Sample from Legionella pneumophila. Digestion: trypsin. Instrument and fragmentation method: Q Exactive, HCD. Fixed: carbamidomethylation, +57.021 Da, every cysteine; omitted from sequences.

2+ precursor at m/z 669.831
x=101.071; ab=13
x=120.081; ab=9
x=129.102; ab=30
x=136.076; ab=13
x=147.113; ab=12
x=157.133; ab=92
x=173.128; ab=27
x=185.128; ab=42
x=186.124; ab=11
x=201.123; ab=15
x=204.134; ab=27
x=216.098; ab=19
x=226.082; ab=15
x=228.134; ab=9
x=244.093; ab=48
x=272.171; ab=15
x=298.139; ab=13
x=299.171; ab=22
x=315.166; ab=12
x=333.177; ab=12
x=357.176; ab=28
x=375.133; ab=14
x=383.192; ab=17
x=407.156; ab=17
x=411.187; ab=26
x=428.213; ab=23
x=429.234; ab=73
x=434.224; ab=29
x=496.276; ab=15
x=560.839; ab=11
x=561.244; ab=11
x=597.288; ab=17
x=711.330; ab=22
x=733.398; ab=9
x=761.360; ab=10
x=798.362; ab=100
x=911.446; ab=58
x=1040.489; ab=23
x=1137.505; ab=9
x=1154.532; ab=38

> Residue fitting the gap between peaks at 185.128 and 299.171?
Gap of 114.043 observed, consistent with residue mass 114.043 for asparagine (N).

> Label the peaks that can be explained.
y1+ 147.113; y2+ 204.134; y3+ 333.177; y4+ 434.224; y5+ 597.288; y6+ 711.330; y7+ 798.362; y8+ 911.446; y9+ 1040.489; y10+ 1154.532; b2+ 185.128; b3+ 299.171; b4+ 428.213; y1-H2O+ 129.102; y2-H2O+ 186.124; y3-H2O+ 315.166; y10-NH3+ 1137.505; b4-NH3+ 411.187; a2+ 157.133; internal LS-CO 173.128; internal LS 201.123; internal NE-CO 216.098; internal NE-H2O 226.082; internal LN 228.134; internal NE 244.093; internal LNE 357.176; immonium Y 136.076

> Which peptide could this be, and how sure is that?
ALNELSNYTEGK (near certain, 99%)

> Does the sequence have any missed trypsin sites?
The peptide contains none.

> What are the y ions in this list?
y1, y2, y3, y4, y5, y6, y7, y8, y9 and y10.